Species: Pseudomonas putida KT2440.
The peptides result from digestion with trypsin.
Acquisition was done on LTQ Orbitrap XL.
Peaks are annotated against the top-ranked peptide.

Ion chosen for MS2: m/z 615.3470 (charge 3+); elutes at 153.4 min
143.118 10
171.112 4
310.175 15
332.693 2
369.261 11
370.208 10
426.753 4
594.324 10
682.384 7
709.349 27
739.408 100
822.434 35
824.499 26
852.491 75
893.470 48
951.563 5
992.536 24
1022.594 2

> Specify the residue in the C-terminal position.
K = lysine.

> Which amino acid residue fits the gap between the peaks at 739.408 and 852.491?
Difference 113.083, in line with leucine or isoleucine (L/I) (residue mass 113.084).

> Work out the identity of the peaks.
y2+ at 310.175; y5+ at 594.324; y6+ at 709.349; y7+ at 822.434; y8+ at 893.470; y9+ at 992.536; b3+ at 369.261; b6+ at 682.384; b7+ at 739.408; b7++ at 370.208; b8+ at 852.491; b8++ at 426.753; b9+ at 951.563; b10+ at 1022.594; b6-H2O++ at 332.693; a8+ at 824.499; int GI-CO at 143.118; int GI at 171.112

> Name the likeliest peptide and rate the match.
RVLPSEGIVALDNGIYK - very high

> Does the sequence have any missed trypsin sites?
1, namely after R1.

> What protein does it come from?
Acetolactate synthase (PP_1157, Q877U6), residues 368 to 384.